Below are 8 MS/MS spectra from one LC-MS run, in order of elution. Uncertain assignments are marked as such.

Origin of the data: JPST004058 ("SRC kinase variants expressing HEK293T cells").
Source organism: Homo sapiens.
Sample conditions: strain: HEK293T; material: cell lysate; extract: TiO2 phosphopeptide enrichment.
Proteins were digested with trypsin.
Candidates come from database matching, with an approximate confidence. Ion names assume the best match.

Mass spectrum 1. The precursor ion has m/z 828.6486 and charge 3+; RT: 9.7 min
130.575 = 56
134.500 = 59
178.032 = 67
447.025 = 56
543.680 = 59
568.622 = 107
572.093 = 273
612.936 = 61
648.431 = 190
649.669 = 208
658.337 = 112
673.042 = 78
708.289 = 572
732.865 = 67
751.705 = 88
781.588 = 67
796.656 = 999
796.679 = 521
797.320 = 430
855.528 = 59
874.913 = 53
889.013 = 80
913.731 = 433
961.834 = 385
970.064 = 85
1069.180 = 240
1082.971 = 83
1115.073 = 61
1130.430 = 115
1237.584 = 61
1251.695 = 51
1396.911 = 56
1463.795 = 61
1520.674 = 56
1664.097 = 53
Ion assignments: y(17)^2 = 961.83
Hits:
  VGPGNHGTEGSGGERHS[+79.9663]DTDS[+79.9663]DR [0.10]
  VGPGNHGT[+79.9663]EGS[+79.9663]GGERHSDTDSDR [0.10]
  VGPGNHGTEGS[+79.9663]GGERHSDTDS[+79.9663]DR [0.05]
  VGPGNHGT[+79.9663]EGSGGERHSDTDS[+79.9663]DR [0.05]
The fragments leave the site open.

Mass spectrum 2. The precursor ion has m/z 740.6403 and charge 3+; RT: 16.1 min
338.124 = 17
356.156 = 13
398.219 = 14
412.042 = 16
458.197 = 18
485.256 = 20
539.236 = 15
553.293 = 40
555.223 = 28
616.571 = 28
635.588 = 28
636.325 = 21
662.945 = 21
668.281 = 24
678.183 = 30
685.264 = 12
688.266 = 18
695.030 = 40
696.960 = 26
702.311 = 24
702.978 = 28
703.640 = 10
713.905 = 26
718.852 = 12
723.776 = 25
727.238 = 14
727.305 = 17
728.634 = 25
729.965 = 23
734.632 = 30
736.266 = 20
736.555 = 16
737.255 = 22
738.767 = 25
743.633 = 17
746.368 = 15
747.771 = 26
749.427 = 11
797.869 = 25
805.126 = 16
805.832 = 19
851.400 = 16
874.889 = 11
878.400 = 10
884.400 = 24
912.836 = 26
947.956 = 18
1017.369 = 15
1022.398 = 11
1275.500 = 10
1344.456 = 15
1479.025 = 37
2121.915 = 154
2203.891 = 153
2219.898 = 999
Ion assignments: y(9)^2 = 553.29; precursor-H2O^3 = 734.63; y(16)-NH3^2 = 884.40; y(5) = 636.33; b(13)^2 = 736.27; b(3)-H3PO4 = 338.12; b(10)-H3PO4 = 1017.37; y(3) = 398.22; y(12)^2 = 718.85; y(6) = 749.43
Hits:
  MS[+79.9663]HSSSSDTDINEIHTNHK [0.25]
  MSHS[+79.9663]SSSDTDINEIHTNHK [0.20]
  MSHSS[+79.9663]SSDTDINEIHTNHK [0.15]
  MSHSSSS[+79.9663]DTDINEIHTNHK [0.15]
The fragments leave the site open.

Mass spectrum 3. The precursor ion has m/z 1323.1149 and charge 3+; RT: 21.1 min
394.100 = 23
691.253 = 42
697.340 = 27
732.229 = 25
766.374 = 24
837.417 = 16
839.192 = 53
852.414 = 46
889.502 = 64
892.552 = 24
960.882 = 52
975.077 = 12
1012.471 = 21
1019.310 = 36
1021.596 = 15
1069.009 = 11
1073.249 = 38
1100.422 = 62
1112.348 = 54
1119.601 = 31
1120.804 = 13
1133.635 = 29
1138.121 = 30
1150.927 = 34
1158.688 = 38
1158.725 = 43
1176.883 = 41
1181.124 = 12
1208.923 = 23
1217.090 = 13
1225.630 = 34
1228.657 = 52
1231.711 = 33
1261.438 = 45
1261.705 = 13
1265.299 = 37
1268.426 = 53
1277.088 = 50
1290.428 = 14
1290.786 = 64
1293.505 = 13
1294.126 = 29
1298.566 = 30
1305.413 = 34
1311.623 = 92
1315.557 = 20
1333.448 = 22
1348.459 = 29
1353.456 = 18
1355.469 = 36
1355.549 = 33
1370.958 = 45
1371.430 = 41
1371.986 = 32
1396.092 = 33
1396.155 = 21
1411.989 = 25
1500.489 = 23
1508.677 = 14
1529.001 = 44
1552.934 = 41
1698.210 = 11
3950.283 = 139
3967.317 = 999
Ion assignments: precursor = 3967.32; b(9) = 1100.42; y(23)^2 = 1305.41
Hits:
  LPEEDEEEEEEEEEGEDDEDADNDDNSGC[+57.0215]S[+79.9663]GENK [0.30]
  LPEEDEEEEEEEEEGEDDEDADNDDNS[+79.9663]GC[+57.0215]SGENK [0.30]
The fragments leave the site open.

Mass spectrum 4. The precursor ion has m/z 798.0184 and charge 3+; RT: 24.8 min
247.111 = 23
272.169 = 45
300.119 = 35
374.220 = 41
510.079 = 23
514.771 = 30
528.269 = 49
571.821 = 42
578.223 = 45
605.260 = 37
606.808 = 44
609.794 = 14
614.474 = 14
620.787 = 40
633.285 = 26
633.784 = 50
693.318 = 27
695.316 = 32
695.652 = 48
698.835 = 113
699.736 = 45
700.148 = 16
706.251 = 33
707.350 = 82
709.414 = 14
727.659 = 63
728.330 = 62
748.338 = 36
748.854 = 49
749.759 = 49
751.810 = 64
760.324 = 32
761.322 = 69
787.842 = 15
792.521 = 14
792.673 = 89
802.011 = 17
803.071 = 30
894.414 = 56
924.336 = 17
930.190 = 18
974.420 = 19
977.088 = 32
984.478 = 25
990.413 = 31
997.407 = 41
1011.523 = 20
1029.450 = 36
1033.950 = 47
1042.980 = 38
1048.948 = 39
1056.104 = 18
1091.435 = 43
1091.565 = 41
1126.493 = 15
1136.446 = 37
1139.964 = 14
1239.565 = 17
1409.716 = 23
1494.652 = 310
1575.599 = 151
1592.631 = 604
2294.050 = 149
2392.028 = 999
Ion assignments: precursor = 2392.03; y(12)^2 = 748.85; b(5) = 528.27; y(18)^2 = 1091.44; y(16)^2 = 997.41; y(9)-H3PO4^2 = 514.77; y(10) = 1239.57; y(9) = 1126.49; y(19)^2 = 1139.96
Hits:
  IPSTENSS[+79.9663]QEISVEERT[+79.9663]PTK [0.30]
  IPSTENS[+79.9663]SQEISVEERT[+79.9663]PTK [0.25]
  IPSTENSS[+79.9663]QEIS[+79.9663]VEERTPTK [0.10]
  IPSTENS[+79.9663]SQEIS[+79.9663]VEERTPTK [0.10]
The fragments leave the site open.

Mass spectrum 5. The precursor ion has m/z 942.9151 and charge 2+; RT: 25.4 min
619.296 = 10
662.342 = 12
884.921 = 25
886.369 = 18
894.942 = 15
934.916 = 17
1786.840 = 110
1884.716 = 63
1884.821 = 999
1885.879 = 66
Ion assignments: precursor = 1884.82; y(15)^2 = 886.37; y(5) = 619.30
Hits:
  IPSTENSS[+79.9663]QEISVEER [0.20]
  IPSTENS[+79.9663]SQEISVEER [0.15]
  IPS[+79.9663]TENSSQEISVEER [0.10]
  IPST[+79.9663]ENSSQEISVEER [0.05]
The fragments leave the site open.

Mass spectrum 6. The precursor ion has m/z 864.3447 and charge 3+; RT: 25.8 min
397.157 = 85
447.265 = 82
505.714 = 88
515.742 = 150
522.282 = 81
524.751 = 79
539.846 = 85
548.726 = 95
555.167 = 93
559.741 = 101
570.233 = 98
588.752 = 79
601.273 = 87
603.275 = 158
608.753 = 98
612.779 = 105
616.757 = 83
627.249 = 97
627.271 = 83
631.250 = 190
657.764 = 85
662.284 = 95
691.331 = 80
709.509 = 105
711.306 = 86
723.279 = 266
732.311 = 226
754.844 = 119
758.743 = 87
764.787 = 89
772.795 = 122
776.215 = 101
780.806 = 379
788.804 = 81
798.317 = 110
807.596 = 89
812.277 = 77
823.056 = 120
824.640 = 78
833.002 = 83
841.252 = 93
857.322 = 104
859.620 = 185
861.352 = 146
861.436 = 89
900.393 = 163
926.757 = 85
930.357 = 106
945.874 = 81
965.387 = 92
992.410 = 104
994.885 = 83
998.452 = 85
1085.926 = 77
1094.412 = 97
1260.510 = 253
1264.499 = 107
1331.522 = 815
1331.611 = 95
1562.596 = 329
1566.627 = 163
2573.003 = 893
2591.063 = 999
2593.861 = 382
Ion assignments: y(11) = 1331.52; y(12)^2 = 723.28; b(10) = 1260.51; y(6) = 732.31; y(5) = 603.28; y(7) = 861.35; b(15)^2 = 930.36; b(14)-NH3^2 = 857.32; b(18)-NH3^2 = 1094.41; y(11)-NH3^2 = 657.76; b(16)^2 = 994.89
Hits:
  RVSVC[+57.0215]AETY[+79.9663]NPDEEEEDTDPR [0.35]
  RVS[+79.9663]VC[+57.0215]AETYNPDEEEEDTDPR [0.35]
  RVSVC[+57.0215]AET[+79.9663]YNPDEEEEDTDPR [0.15]
The fragments leave the site open.

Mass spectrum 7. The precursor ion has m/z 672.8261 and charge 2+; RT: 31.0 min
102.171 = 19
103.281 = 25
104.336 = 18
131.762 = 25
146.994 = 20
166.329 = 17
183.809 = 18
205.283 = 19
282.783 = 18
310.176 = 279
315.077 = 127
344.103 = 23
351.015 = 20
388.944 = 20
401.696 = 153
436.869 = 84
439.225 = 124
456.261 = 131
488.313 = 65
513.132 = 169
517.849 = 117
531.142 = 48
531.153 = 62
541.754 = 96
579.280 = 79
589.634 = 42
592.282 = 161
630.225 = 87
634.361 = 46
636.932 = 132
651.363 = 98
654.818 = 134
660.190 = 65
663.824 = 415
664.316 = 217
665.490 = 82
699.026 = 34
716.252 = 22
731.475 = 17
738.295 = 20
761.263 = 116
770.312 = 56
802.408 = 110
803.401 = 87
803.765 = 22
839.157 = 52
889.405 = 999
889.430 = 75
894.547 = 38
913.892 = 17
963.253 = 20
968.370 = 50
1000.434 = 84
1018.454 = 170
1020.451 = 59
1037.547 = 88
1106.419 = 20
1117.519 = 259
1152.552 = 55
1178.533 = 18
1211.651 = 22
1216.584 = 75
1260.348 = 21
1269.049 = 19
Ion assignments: y(7) = 889.41; precursor-H2O^2 = 663.82; b(3)-NH3 = 310.18; y(9) = 1117.52; precursor-NH3^2 = 664.32; y(8) = 1018.45; y(6)^2 = 401.70; internal-AY[+79.9663] = 315.08; b(4)-NH3 = 439.23; y(8)-H2O = 1000.43; y(10) = 1216.58; y(4) = 488.31; internal-ESAY[+79.9663] = 531.15; b(8)-H2O = 968.37
Hits:
  QVVESAY[+79.9663]EVIK [0.98]
Monoisotopic mass: 1343.6374 Da
Precursor mass error: +0.2 ppm
Residues whose order the peaks leave open: A6-Y7, E8-K11

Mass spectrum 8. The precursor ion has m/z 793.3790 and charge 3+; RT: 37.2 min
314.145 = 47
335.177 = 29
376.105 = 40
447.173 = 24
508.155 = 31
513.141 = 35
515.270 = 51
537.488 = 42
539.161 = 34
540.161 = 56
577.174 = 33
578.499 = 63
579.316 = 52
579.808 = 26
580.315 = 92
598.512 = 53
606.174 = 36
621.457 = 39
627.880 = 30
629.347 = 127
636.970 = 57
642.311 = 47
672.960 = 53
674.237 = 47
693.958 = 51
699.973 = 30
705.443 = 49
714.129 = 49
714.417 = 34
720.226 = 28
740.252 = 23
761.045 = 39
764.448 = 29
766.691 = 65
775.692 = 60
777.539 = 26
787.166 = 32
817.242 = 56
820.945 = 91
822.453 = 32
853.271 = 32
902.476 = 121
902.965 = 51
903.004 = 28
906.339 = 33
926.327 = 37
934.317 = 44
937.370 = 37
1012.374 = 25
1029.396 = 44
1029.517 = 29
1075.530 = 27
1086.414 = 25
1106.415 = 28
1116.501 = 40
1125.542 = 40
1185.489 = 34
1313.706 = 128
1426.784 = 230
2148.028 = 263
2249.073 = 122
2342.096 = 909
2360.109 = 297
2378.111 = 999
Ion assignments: precursor = 2378.11; y(18) = 2148.03; y(13) = 1426.78; y(12) = 1313.71; y(19) = 2249.07; y(16)^2 = 902.48; y(15)^2 = 820.95; y(10)^2 = 579.32; y(9)^2 = 515.27; b(7)-H2O = 934.32; b(19)^2 = 1116.50; b(6) = 853.27; y(9) = 1029.52; b(5)-H2O = 720.23
Hits:
  ETTY[+79.9663]YDVLGVKPNATQEELK [0.65]
  ET[+79.9663]TYYDVLGVKPNATQEELK [0.15]
  ETT[+79.9663]YYDVLGVKPNATQEELK [0.15]
The fragments leave the site open.